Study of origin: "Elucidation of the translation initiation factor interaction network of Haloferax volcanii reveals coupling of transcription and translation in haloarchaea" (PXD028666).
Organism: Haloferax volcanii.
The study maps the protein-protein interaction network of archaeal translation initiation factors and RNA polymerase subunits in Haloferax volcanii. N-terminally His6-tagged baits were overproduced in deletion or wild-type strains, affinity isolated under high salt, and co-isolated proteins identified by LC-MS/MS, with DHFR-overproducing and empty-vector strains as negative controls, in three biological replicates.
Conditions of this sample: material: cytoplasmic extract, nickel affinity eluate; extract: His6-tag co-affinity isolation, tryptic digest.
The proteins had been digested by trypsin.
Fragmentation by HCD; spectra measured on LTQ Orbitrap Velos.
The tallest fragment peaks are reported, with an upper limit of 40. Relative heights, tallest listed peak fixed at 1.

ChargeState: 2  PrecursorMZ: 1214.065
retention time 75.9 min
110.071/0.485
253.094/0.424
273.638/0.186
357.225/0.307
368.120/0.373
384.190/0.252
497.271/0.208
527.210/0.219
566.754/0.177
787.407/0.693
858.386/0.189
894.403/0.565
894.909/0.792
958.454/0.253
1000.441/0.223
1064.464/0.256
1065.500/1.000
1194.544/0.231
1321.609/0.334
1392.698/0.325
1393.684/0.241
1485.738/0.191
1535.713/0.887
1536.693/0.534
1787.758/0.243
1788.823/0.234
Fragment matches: 357.23: b3 +VTR; 787.41: b7; 1065.50: b9 +YD; 1321.61: b11 +QQ; 1535.71: b13 +VD; 894.40: b15²⁺ +HD; 1000.44: b17²⁺ +PD; 1064.46: b19²⁺ +AG; 253.09: int(DH); 368.12: int(DHD); 110.07: imm. H; 894.91: b15²⁺ 13C
Plausible peptides:
  VTRPFADYDQQVDHDPDAGALP, fairly high
Monoisotopic mass: 2426.1139 Da | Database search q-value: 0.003 | Taxon: Haloferax volcanii | Termini: one end was not made by the enzyme